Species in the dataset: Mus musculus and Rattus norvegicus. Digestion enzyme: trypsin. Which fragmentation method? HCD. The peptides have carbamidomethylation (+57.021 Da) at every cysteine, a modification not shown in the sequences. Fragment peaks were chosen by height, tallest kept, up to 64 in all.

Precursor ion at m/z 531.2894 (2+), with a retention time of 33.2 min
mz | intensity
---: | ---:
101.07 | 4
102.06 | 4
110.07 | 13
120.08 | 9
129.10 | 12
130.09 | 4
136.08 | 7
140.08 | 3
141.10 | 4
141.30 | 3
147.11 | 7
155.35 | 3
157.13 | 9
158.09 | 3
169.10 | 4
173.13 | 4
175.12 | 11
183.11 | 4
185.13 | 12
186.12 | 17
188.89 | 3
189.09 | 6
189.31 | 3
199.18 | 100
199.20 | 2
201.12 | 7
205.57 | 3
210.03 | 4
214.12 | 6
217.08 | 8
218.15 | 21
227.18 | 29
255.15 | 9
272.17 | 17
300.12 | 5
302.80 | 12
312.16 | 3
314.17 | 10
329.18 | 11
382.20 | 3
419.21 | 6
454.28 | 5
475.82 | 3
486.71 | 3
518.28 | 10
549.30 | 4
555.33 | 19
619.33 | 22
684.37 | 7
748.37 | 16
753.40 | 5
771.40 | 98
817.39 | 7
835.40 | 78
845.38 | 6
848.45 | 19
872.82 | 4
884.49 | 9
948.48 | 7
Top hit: LLSETVM(+15.99)PR, 0.99
PTMs: oxidation on M7 | Molecular formula: C45H80N12O15S | Bond coverage: 8 of 8 | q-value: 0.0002 | Measured neutral mass: 1060.564 Da | Residues the ladder does not order: none
Peak identities:
  199.18 a2
  771.40 y7-CH4SO
  835.40 y7
  227.18 b2
  619.33 y5
  555.33 y5-CH4SO
  272.17 y2
  748.37 y6
  175.12 y1
  518.28 y4
  255.15 y2-NH3
  884.49 y8-CH4SO
  217.08 internal SE
  684.37 y6-CH4SO
  817.39 y7-H2O
  201.12 internal LS
  948.48 y8
  189.09 internal SE-CO
  419.21 y3
  454.28 y4-CH4SO
  183.11 internal LS-H2O
  173.13 internal LS-CO
  102.06 immonium E
  158.09 y1-NH3